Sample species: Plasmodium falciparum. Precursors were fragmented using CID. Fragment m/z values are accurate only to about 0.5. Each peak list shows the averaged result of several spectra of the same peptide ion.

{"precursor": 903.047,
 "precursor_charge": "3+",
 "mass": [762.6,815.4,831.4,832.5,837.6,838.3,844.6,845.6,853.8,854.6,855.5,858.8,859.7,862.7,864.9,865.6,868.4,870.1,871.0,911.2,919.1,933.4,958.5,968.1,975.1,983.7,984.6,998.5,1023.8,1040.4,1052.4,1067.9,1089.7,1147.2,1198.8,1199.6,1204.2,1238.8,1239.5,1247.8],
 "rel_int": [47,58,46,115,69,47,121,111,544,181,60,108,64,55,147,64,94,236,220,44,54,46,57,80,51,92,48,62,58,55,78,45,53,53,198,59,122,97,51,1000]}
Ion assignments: 832.5 (y7), 968.1 (y16^2+), 1204.2 (y20^2+), 1247.8 (y21^2+ +S), 815.4 (y7-17), 868.4 (y15-18^2+), 919.1 (y16-98^2+), 983.7 (y17-98^2+), 1198.8 (y21-98^2+)
Top candidate: NVSDDIET[+79.9663]DDDNNKGYTIINDEK
Confidence in the match: toss-up, 55%
Next best: NVSDDIETDDDNNKGYT[+79.9663]IINDEK [long shot, 20%]; NVSDDIETDDDNNKGY[+79.9663]TIINDEK [long shot, 10%]; NVS[+79.9663]DDIETDDDNNKGYTIINDEK [long shot, 5%]